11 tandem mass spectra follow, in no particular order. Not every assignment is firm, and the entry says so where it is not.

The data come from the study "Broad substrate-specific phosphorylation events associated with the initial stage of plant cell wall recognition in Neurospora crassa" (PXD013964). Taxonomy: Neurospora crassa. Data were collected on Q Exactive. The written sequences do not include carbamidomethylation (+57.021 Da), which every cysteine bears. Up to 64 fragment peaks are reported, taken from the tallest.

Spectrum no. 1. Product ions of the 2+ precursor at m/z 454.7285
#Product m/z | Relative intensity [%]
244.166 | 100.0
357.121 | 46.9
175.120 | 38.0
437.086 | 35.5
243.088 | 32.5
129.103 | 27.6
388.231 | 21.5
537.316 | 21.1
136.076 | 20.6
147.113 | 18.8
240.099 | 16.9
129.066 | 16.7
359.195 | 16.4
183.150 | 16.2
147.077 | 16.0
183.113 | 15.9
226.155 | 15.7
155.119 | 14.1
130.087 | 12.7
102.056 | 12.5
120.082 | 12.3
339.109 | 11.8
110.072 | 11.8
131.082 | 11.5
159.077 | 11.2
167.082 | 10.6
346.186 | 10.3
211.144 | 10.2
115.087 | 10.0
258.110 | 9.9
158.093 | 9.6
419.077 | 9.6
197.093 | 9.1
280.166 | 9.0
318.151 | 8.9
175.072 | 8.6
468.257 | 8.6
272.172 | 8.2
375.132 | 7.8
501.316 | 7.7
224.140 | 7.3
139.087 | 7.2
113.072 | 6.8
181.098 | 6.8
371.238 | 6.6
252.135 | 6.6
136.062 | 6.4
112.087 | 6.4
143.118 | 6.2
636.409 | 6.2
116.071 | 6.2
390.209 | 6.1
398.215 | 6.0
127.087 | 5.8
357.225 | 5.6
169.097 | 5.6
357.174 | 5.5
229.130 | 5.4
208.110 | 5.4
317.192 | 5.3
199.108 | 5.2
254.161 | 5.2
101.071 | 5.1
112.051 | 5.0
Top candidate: SST[Phospho]VPIPK (strong, 85%); alternatively S[Phospho]STVPIPK (very weak, 5%); alternatively SS[Phospho]TVPIPK (very weak, 5%)
Too few site-determining ions to place the modification firmly.
Molecular formula: C37H66N9O15P | Precursor mass error: +0.9 ppm | Matched intensity: 28% | Bond coverage: 3 of 7 | Order not shown by the fragments: T3-I6
Labelled peaks, taking the likeliest candidate: y1-H2O at 129.103, y1-NH3 at 130.087, a2 at 147.077, y1 at 147.113, b2 at 175.072, y2-H2O at 226.155, y2 at 244.166, b3-H3PO4 at 258.110, b4-H3PO4 at 357.174, y6-NH3++ at 359.195, y6-H3PO4 at 636.409

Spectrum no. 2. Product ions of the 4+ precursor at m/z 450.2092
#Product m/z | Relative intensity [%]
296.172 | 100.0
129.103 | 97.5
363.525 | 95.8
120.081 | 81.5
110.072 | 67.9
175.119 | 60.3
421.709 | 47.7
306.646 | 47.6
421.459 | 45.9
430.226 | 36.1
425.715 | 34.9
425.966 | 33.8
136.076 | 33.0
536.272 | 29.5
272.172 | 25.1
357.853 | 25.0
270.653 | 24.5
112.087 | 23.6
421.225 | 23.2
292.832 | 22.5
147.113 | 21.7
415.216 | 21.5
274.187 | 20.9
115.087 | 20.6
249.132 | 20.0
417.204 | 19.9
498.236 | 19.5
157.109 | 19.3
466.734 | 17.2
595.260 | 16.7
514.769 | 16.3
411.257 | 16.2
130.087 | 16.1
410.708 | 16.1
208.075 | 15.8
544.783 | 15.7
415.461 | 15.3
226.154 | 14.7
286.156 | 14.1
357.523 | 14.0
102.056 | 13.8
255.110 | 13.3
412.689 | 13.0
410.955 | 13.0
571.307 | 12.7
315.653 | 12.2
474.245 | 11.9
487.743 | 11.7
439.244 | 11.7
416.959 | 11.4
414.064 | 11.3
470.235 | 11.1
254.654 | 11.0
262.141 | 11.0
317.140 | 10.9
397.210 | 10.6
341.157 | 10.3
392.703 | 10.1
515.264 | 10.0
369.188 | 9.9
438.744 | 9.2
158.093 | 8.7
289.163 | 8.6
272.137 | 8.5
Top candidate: DRS[Phospho]RDPDREYRPR (very strong, 99%)
Molecular formula: C69H113N28O27P | Precursor mass error: +0.5 ppm | Matched intensity: 49% | Bond coverage: 7 of 12 | Order not shown by the fragments: S3-D5, P6-D7, R8-E9, Y10-R11
Labelled peaks: immonium E at 102.056, immonium R-NH3 at 112.087, immonium Y at 136.076, y1-H2O at 157.109, y1-NH3 at 158.093, y1 at 175.119, b4-H3PO4++ at 249.132, b2-NH3 at 255.110, b2 at 272.137, y2 at 272.172, y6+++ at 292.832, y4++ at 296.172, b5-H3PO4++ at 306.646, b3-H3PO4 at 341.157, y8+++ at 363.525, internal RDP at 369.188, b7-H3PO4++ at 412.689, y12++++ at 421.459, y12++++ isotope at 421.709, precursor-H3PO4++++ at 425.715, precursor-H3PO4++++ isotope at 425.966, y6++ at 438.744, y7-NH3++ at 487.743, internal PDRE at 498.236, y8-NH3++ at 536.272, y8++ at 544.783

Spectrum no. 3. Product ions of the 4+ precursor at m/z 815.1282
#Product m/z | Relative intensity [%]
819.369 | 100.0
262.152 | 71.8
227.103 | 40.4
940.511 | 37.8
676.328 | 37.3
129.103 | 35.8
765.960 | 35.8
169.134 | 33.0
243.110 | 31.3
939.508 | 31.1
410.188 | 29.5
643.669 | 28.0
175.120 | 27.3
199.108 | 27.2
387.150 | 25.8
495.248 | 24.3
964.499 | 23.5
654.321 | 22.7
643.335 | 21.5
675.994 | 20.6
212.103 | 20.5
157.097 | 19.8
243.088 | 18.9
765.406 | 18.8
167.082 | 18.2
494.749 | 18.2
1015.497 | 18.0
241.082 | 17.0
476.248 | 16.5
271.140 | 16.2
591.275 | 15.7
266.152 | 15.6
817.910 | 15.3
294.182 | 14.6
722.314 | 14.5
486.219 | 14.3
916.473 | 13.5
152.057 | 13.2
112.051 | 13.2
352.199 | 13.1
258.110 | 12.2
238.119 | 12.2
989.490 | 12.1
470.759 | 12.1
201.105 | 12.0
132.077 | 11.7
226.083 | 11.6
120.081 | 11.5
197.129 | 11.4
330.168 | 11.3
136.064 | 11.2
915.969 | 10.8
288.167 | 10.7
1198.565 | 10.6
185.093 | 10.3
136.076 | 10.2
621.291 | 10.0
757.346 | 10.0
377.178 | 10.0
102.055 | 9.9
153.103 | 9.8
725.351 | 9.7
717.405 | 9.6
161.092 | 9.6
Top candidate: no confident match

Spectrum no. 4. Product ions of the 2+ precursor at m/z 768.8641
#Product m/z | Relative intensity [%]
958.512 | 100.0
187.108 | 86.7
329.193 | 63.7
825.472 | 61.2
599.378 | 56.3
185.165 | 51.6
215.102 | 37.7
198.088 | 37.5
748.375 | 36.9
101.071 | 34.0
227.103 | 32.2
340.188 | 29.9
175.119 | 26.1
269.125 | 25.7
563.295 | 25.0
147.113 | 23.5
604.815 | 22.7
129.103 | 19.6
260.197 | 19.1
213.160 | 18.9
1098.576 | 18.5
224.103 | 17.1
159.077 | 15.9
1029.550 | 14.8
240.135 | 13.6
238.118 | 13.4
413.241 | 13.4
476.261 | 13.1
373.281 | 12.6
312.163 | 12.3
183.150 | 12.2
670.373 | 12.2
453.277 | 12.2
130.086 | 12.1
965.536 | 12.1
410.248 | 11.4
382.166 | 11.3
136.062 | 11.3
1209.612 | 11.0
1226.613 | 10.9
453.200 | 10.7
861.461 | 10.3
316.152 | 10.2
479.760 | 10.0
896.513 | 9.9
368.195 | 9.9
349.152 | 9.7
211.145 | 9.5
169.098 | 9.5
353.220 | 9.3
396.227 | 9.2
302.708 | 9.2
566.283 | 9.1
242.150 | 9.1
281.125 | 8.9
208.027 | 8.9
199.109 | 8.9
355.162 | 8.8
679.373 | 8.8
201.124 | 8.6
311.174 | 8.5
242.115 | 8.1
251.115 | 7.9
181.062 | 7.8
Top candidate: DVTGTS[Phospho]APEPEILK (moderate, 80%); alternatively DVTGT[Phospho]SAPEPEILK (very weak, 15%)
Too few site-determining ions to place the modification firmly.
Labelled peaks, taking the likeliest candidate: y1-H2O at 129.103, y1-NH3 at 130.086, y1 at 147.113, a2 at 187.108, b2 at 215.102, y2 at 260.197, b3 at 316.152, internal PEI at 340.188, b4-H2O at 355.162, y3 at 373.281, y7++ at 413.241, internal PEPE at 453.200, internal PEIL at 453.277, internal PEPEI at 566.283, y5 at 599.378, internal PEPEIL at 679.373, y7 at 825.472, y8 at 896.513, y9-H3PO4 at 965.536

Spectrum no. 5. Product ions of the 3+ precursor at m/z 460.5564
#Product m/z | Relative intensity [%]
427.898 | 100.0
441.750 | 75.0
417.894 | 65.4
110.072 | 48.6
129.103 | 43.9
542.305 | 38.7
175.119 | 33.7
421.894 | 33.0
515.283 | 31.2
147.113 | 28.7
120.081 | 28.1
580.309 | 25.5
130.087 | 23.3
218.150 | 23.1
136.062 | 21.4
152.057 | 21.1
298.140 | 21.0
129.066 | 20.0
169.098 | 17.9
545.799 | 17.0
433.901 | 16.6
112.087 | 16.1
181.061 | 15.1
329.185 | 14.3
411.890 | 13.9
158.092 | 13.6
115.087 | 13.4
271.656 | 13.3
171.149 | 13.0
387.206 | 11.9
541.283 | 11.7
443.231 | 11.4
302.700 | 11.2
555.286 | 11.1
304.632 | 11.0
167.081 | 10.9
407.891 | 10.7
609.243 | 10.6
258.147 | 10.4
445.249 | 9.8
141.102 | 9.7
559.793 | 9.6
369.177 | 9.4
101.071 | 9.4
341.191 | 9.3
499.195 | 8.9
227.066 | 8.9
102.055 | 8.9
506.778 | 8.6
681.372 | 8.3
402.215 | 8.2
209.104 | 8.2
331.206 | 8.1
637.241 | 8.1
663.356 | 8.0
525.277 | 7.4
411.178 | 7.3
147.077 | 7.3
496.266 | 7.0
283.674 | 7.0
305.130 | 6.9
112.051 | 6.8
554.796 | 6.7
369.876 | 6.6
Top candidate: unidentified

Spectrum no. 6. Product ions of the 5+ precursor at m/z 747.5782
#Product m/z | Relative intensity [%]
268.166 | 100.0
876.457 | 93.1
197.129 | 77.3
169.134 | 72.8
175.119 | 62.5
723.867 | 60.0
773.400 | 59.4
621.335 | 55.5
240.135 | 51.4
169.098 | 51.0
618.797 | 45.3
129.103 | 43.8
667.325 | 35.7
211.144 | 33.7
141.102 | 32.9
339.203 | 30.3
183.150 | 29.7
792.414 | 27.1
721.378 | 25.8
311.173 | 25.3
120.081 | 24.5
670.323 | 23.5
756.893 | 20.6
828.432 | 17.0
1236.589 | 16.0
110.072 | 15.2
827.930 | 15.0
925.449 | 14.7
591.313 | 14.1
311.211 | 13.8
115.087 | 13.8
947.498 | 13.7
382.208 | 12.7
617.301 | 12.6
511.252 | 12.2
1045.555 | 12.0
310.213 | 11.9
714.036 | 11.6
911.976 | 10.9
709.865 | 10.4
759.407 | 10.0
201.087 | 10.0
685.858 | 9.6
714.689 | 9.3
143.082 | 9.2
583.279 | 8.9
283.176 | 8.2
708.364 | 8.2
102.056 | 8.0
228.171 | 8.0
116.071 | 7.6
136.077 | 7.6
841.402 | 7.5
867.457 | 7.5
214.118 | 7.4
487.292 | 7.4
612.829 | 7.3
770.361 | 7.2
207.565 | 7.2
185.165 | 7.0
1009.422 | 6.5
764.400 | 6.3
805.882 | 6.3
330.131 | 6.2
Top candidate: none found

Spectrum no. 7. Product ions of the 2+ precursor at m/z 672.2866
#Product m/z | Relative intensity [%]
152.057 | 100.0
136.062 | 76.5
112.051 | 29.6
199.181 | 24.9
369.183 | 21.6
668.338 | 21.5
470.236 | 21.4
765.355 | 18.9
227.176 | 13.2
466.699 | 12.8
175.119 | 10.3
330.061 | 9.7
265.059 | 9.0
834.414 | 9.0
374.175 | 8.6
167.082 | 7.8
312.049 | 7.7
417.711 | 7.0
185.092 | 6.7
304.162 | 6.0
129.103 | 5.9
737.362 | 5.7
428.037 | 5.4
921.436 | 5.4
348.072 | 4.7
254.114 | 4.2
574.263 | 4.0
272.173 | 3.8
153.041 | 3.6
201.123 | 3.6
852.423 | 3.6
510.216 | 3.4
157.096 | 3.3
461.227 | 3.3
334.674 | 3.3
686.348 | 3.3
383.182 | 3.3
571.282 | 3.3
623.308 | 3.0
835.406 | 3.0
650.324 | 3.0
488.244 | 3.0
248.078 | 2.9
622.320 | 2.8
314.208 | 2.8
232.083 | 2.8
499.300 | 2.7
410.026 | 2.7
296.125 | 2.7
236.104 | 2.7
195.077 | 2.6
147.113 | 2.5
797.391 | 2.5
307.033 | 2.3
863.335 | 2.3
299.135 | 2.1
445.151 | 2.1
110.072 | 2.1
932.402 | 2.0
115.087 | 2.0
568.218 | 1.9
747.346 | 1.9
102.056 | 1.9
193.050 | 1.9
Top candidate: IISPS[Phospho]PTPS[Phospho]ER (very weak, 30%); alternatively IIS[Phospho]PSPTPS[Phospho]ER (very weak, 25%); alternatively IISPS[Phospho]PT[Phospho]PSER (very weak, 20%); alternatively IIS[Phospho]PSPT[Phospho]PSER (very weak, 15%)
Too few site-determining ions to place the modification firmly.
Labelled peaks, taking the likeliest candidate: immonium E at 102.056, y1 at 175.119, a2 at 199.181, b2 at 227.176, y2 at 304.162, b3 at 314.208, y6-H3PO4++ at 334.674, y8-H3PO4++ at 466.699, y4-H3PO4 at 470.236, y9-H3PO4++ at 510.216, y4 at 568.218, y5-H3PO4 at 571.282, y6-H3PO4 at 668.338

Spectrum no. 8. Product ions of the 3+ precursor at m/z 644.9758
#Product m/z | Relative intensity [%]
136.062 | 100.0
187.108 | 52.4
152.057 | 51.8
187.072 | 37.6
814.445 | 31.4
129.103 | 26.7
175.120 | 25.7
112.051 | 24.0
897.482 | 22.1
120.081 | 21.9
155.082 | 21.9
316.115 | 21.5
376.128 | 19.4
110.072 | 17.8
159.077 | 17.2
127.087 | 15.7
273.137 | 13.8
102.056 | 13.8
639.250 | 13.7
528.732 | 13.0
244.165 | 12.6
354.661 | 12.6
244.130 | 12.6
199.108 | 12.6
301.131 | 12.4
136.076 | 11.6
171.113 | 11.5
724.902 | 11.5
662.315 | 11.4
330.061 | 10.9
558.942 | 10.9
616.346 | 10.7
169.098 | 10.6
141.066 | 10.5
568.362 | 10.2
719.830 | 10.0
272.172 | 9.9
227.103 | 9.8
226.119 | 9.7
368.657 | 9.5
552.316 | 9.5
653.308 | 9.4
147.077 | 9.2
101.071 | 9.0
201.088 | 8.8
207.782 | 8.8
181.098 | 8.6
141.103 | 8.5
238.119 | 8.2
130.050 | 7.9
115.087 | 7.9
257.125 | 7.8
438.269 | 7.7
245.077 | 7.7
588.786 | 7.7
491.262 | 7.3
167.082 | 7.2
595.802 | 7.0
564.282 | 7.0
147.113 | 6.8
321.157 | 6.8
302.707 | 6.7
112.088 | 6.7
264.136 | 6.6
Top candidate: no peptide assigned

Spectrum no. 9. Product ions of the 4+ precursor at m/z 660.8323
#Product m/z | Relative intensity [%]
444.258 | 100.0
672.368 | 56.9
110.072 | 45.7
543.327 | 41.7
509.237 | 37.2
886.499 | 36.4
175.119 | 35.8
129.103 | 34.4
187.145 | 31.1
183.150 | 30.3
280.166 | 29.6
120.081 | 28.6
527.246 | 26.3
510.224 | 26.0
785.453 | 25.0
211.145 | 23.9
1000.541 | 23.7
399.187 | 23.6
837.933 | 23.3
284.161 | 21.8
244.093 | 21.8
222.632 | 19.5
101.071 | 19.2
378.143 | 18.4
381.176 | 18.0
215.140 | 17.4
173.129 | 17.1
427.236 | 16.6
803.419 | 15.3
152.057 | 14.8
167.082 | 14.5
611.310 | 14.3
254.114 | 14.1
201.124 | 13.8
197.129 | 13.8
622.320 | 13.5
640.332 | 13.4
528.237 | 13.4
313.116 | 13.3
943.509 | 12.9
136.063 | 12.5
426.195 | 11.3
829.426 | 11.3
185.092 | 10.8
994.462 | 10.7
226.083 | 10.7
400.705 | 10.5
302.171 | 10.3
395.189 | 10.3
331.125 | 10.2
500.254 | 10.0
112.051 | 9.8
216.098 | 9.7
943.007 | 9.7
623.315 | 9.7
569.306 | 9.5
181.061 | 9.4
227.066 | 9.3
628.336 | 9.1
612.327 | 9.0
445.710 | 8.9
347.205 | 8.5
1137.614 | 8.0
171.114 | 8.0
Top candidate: QDSLTIPLS[Phospho]PSVANHNTIEVPATR (strong, 95%)
Molecular formula: C110H183N32O41P | Precursor mass error: +1.7 ppm | Matched intensity: 69% | Bond coverage: 12 of 23 | Order not shown by the fragments: Q1-D2, L4-S9, P10-N14, A22-T23
Labelled peaks: a1 at 101.071, immonium H at 110.072, internal PS-H2O at 167.082, internal VA at 171.114, internal SL-CO at 173.129, y1 at 175.119, internal IP-CO at 183.150, internal PS at 185.092, internal LT-CO at 187.145, internal VP at 197.129, internal SL at 201.124, internal IP at 211.145, internal LT at 215.140, a2 at 216.098, y4++ at 222.632, b2-H2O at 226.083, b2-NH3 at 227.066, b2 at 244.093, internal PSV at 284.161, internal SLT at 302.171, b3-H2O at 313.116, b3 at 331.125, y3 at 347.205, internal PLS[Phospho] at 378.143, b4-H2O at 426.195, y4-NH3 at 427.236, y4 at 444.258, b5-H2O at 527.246, y5 at 543.327, y10++ at 569.306, b6-H2O at 640.332, y6 at 672.368, y7 at 785.453, y15++ at 803.419, y16-H3PO4++ at 837.933, y8 at 886.499, y18-H3PO4++ at 943.007, y18-H3PO4++ isotope at 943.509, y9 at 1000.541, y10 at 1137.614

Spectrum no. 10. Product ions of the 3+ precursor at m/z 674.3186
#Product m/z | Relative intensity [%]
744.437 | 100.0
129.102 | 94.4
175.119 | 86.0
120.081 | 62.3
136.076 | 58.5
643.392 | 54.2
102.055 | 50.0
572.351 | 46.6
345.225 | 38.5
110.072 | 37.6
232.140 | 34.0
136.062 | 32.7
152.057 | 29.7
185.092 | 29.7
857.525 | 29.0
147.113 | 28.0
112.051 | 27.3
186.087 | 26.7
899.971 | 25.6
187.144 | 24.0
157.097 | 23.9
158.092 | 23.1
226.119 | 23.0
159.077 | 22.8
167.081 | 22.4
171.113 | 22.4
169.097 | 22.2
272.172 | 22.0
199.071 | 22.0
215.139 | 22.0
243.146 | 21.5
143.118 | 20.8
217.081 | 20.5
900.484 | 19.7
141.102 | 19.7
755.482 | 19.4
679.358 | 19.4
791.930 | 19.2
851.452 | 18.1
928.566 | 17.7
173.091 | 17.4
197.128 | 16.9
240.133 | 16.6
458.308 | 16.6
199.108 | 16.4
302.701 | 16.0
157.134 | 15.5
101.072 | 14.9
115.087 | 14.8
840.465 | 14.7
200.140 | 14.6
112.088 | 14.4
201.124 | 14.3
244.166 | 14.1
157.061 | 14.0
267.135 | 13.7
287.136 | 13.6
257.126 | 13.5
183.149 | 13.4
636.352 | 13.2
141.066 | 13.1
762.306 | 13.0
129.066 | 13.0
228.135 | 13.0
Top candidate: unassigned

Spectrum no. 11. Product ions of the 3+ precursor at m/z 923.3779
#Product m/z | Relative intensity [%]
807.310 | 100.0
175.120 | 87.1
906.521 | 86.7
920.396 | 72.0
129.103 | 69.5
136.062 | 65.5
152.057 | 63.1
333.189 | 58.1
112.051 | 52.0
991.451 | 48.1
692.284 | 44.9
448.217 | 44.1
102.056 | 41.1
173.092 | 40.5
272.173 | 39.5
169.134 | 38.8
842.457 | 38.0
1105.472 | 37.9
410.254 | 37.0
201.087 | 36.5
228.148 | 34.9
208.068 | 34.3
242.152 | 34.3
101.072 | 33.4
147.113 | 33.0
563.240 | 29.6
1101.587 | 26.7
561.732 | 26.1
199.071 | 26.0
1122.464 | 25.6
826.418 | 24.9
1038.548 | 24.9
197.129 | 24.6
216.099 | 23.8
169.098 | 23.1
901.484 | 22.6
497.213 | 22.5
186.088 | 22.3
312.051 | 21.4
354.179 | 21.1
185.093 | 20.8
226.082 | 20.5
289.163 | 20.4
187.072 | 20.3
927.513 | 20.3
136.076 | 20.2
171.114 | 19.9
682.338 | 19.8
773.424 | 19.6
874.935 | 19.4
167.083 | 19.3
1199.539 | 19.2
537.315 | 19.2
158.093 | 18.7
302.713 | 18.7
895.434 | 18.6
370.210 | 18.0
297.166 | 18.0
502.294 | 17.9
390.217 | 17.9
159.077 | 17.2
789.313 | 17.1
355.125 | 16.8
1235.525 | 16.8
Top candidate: unassigned